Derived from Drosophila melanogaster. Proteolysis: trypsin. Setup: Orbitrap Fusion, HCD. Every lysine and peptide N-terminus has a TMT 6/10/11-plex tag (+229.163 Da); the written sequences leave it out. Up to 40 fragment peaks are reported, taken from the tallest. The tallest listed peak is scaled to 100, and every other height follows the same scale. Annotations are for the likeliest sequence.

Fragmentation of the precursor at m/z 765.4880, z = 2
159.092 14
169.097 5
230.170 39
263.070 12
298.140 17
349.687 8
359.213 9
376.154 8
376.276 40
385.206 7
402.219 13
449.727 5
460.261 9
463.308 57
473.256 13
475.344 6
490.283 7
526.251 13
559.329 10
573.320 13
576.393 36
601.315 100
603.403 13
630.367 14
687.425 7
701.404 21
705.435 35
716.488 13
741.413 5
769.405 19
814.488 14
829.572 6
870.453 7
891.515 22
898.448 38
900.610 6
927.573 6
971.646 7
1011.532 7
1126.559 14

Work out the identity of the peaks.
230.170 whole tag | 359.213 b1 | 376.276 y1 | 460.261 b2 | 475.344 y2 | 559.329 b3 | 603.403 y4 | 630.367 b4 | 701.404 b5 | 716.488 y5 | 814.488 b6 | 829.572 y6 | 900.610 y7 | 927.573 b7 | 971.646 y8

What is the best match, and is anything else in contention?
ETVAAILGAVK (prob. 99%)

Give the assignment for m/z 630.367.
The signal at m/z 630.367 corresponds to b4, namely the first 4 residues (ETVA), charge 1+.

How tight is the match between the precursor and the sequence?
The error is +1.3 ppm relative to the theoretical m/z of 765.4870.